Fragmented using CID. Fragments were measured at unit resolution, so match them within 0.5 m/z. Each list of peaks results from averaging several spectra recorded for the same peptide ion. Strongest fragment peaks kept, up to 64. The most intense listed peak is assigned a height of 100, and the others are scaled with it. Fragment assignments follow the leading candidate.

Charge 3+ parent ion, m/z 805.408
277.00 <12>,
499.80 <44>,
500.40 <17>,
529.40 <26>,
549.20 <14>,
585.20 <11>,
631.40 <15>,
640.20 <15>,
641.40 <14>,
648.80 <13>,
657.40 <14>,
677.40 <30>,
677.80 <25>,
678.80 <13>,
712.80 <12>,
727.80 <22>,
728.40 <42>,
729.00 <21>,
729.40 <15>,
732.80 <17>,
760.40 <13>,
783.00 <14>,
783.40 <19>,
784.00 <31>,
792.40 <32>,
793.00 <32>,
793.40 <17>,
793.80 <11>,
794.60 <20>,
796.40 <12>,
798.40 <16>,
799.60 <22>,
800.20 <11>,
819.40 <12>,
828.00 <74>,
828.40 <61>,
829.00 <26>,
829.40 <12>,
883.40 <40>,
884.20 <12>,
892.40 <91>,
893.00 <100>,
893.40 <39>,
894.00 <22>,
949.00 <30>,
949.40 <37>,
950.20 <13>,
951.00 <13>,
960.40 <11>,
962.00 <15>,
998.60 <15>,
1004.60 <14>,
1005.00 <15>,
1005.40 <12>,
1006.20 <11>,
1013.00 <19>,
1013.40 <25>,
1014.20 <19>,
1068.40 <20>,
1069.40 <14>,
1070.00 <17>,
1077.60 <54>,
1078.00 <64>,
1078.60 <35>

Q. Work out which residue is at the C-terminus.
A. Arginine (R)

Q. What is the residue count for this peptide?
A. The peptide is 22 residues long.

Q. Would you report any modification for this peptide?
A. Negative.

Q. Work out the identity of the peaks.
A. [(499.80, "y9^2"), (529.40, "y5"), (585.20, "y11^2"), (631.40, "b5"), (648.80, "y12^2"), (657.40, "y6"), (677.40, "y13^2"), (727.80, "y14^2"), (760.40, "b6"), (792.40, "y15^2"), (794.60, "y7"), (799.60, "precursor-18^3"), (828.00, "y16^2"), (892.40, "y17^2"), (949.40, "y18^2"), (960.40, "b8"), (998.60, "y9"), (1013.40, "y19^2"), (1078.00, "y20^2")]

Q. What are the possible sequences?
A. LFEQLEAETGQAVGFHQPGSIR, probability 99%

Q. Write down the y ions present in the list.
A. y5, y6, y7, y9, y11, y12, y13, y14, y15, y16, y17, y18, y19 and y20.